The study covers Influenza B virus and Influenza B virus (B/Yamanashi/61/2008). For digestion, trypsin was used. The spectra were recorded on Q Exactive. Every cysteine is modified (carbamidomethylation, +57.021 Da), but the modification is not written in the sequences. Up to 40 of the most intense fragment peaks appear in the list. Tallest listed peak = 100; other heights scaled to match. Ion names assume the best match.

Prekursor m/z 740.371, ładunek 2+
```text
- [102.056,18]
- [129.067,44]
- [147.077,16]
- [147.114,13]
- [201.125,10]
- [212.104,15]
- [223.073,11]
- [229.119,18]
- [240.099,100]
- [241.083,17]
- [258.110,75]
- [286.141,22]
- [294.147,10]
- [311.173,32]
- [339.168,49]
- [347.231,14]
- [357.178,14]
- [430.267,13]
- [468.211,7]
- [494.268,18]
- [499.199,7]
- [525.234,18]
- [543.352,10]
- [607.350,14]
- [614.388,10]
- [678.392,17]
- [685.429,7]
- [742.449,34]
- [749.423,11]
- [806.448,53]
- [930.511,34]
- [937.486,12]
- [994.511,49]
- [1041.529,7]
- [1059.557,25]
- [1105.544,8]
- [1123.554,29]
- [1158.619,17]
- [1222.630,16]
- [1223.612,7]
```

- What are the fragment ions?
  147.11 (y1 +K), 347.23 (y3 +SI), 494.27 (y4 +M[Oxidation]), 607.35 (y5 +L), 678.39 (y6 +A), 749.42 (y7 +A), 806.45 (y8 +G), 937.49 (y9 +M), 994.51 (y10 +G), 1123.55 (y11 +E), 1222.63 (y12 +V), 258.11 (b2 +EQ), 357.18 (b3 +V), 430.27 (y4-CH4SO), 543.35 (y5-CH4SO), 614.39 (y6-CH4SO), 685.43 (y7-CH4SO), 742.45 (y8-CH4SO), 930.51 (y10-CH4SO), 1059.56 (y11-CH4SO), 1105.54 (y11-H2O), 1158.62 (y12-CH4SO), 240.10 (b2-H2O), 241.08 (b2-NH3), 339.17 (b3-H2O), 468.21 (b4-H2O), 525.23 (b5-H2O), 102.06 (a1), 129.07 (int GA), 201.13 (int SI), 229.12 (int VE), 286.14 (int VEG)

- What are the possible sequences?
  EQVEGMGAALM[Oxidation]SIK
Probability: 0.99

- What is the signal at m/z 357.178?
  For m/z 357.178, the assignment is b3: the first 3 residues (EQV), charge 1+.

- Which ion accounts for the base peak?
  Ion: b2-H2O. m/z: 240.099. Corresponds to the first 2 residues (EQ), charge 1+ after loss of water.

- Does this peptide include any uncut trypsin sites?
  Zero.